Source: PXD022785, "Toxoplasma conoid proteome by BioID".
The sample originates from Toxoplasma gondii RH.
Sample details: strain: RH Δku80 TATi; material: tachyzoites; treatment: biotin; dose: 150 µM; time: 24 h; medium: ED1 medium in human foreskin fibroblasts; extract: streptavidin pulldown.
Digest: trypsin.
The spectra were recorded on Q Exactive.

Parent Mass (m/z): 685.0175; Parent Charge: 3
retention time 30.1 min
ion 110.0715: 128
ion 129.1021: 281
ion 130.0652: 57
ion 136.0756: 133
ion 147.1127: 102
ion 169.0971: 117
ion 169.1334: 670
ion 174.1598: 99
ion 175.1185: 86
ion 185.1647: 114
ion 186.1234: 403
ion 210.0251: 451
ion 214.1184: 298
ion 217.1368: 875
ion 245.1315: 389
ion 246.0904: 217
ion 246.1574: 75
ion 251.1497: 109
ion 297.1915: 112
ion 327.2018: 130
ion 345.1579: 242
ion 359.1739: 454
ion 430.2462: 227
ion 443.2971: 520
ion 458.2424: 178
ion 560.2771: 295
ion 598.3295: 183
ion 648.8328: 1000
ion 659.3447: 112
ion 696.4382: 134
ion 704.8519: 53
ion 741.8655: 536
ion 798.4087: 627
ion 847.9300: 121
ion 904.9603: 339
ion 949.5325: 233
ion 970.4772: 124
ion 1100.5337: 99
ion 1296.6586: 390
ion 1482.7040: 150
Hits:
  IMNVIGEPVDEC[+57.0215]GPVPAKK: 0.99
Modified residues: carbamidomethylation on C12
Backbone bonds with an ion: 10 of 18
From protein: ATP synthase subunit beta (BN1205_072870, A0A0F7UVN4)
Location: 165-183
Order not shown by the fragments: G6-E7, P8-V9, D10-C12, G13-V15, P16-K18
Peak assignments:
  147.1127 y(1)+
  443.2971 y(4)+
  696.4382 y(7)+
  1100.5337 y(10)+
  1296.6586 y(12)+
  648.8328 y(12)++
  741.8655 y(14)++
  798.4087 y(15)++
  904.9603 y(17)++
  970.4772 y(18)++
  245.1315 b(2)+
  359.1739 b(3)+
  458.2424 b(4)+
  129.1021 y(1)-H2O+
  217.1368 a(2)+
  430.2462 a(4)+
  169.0971 int. PA
  186.1234 int. NV-CO
  214.1184 int. NV
  246.0904 int. MN
  297.1915 int. PAK
  327.2018 int. NVI
  345.1579 int. MNV